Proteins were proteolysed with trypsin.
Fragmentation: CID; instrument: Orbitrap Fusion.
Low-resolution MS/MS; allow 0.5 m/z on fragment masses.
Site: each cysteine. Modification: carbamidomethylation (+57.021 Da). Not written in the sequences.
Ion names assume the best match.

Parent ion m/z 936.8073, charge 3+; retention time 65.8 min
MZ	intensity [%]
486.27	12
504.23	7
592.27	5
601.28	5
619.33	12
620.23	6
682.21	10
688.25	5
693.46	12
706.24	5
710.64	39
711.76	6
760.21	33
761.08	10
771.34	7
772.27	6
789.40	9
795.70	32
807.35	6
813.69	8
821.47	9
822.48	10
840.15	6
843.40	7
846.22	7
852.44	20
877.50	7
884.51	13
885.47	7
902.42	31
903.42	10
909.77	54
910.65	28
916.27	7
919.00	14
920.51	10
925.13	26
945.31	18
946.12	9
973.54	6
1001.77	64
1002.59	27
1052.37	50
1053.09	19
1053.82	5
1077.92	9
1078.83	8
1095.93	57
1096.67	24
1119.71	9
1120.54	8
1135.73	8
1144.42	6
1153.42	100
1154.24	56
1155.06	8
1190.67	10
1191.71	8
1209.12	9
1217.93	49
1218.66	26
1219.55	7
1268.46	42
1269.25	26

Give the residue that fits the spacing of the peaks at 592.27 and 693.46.
The two peaks differ by 101.19; this matches threonine (T), residue mass 101.05.

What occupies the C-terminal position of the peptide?
R = arginine.

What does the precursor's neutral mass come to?
Neutral mass: 2807.400 Da; formula: (m/z − 1.00728) × 3.

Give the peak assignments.
m/z 592.27: y5
m/z 693.46: y6
m/z 821.47: y7
m/z 1119.71: y10
m/z 1190.67: y11
m/z 682.21: y13^2+
m/z 710.64: y14^2+
m/z 760.21: y15^2+
m/z 795.70: y16^2+
m/z 852.44: y17^2+
m/z 909.77: y18^2+
m/z 945.31: y19^2+
m/z 1001.77: y20^2+
m/z 1052.37: y21^2+
m/z 1095.93: y22^2+
m/z 1153.42: y23^2+
m/z 1217.93: y24^2+
m/z 1268.46: y25^2+
m/z 504.23: b5
m/z 619.33: b6
m/z 706.24: b7
m/z 807.35: b8
m/z 920.51: b9
m/z 486.27: b5-H2O
m/z 688.25: b7-H2O
m/z 789.40: b8-H2O
m/z 902.42: b9-H2O
m/z 973.54: b10-H2O
m/z 620.23: b6 isotope
m/z 903.42: b9-H2O isotope
m/z 1120.54: y10 isotope
m/z 1191.71: y11 isotope

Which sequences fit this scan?
1) SGETEDSTIADLAVGTAAGQIKTGSLCR (prob. 0.99)

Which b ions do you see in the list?
b5, b6, b7, b8 and b9.